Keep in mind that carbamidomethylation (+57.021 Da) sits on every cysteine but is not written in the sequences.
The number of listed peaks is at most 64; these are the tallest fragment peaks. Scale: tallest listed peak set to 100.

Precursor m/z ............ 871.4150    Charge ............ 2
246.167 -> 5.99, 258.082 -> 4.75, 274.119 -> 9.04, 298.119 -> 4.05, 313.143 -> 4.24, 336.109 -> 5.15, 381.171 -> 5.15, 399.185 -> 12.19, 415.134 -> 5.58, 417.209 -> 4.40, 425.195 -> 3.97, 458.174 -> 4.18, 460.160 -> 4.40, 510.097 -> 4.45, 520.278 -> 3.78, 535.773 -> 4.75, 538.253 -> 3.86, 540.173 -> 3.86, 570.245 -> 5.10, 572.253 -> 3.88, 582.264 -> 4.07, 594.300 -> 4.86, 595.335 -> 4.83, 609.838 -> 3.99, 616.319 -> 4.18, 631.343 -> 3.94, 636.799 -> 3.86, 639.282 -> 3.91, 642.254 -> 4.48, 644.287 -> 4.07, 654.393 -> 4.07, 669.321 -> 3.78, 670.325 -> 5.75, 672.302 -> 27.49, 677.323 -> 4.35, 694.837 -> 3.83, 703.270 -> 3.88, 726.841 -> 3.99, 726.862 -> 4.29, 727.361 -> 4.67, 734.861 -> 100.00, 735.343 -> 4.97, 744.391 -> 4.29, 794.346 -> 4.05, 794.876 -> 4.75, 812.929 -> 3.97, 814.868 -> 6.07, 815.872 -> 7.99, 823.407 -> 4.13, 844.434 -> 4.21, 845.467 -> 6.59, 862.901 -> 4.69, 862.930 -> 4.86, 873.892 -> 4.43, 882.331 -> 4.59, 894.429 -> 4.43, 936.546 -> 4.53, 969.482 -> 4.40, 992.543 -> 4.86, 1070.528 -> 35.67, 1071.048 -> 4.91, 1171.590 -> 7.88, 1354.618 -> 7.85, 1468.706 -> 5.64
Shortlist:
1) ICPAETPEGPNCGLVK (prob. 90%)
Formula: C73H120N20O25S2
Error: -1.2 ppm
Matched intensity: 51%
Backbone bonds with an ion: 5 of 15
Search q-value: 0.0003
Species: Candidatus Lokiarchaeum
Observed mass: 1740.815 Da
Stretches of unproven order: P3-E5, P7-E8, G9-K16
Fragment annotation:
246.167 -> 5.99 unknown, 258.082 -> 4.75 unknown, 274.119 -> 9.04 b2, 298.119 -> 4.05 unknown, 313.143 -> 4.24 unknown, 336.109 -> 5.15 unknown, 381.171 -> 5.15 unknown, 399.185 -> 12.19 int PAET, 415.134 -> 5.58 unknown, 417.209 -> 4.40 unknown, 425.195 -> 3.97 unknown, 458.174 -> 4.18 int CPAE, 460.160 -> 4.40 unknown, 510.097 -> 4.45 unknown, 520.278 -> 3.78 unknown, 535.773 -> 4.75 y10++, 538.253 -> 3.86 unknown, 540.173 -> 3.86 unknown, 570.245 -> 5.10 unknown, 572.253 -> 3.88 unknown, 582.264 -> 4.07 unknown, 594.300 -> 4.86 unknown, 595.335 -> 4.83 unknown, 609.838 -> 3.99 unknown, 616.319 -> 4.18 unknown, 631.343 -> 3.94 unknown, 636.799 -> 3.86 unknown, 639.282 -> 3.91 unknown, 642.254 -> 4.48 unknown, 644.287 -> 4.07 unknown, 654.393 -> 4.07 unknown, 669.321 -> 3.78 unknown, 670.325 -> 5.75 unknown, 672.302 -> 27.49 b6, 677.323 -> 4.35 y13-H2O++, 694.837 -> 3.83 unknown, 703.270 -> 3.88 unknown, 726.841 -> 3.99 unknown, 726.862 -> 4.29 unknown, 727.361 -> 4.67 unknown, 734.861 -> 100.00 y14++, 735.343 -> 4.97 unknown, 744.391 -> 4.29 unknown, 794.346 -> 4.05 unknown, 794.876 -> 4.75 unknown, 812.929 -> 3.97 unknown, 814.868 -> 6.07 y15++, 815.872 -> 7.99 unknown, 823.407 -> 4.13 unknown, 844.434 -> 4.21 y8, 845.467 -> 6.59 unknown, 862.901 -> 4.69 precursor-NH3++, 862.930 -> 4.86 unknown, 873.892 -> 4.43 unknown, 882.331 -> 4.59 unknown, 894.429 -> 4.43 unknown, 936.546 -> 4.53 unknown, 969.482 -> 4.40 unknown, 992.543 -> 4.86 unknown, 1070.528 -> 35.67 y10, 1071.048 -> 4.91 unknown, 1171.590 -> 7.88 y11, 1354.618 -> 7.85 y13-NH3, 1468.706 -> 5.64 y14

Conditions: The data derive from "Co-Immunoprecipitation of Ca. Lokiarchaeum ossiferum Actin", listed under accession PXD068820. Species of origin: Candidatus Lokiarchaeum ossiferum. Cleaved with trypsin. The data come from timsTOF HT.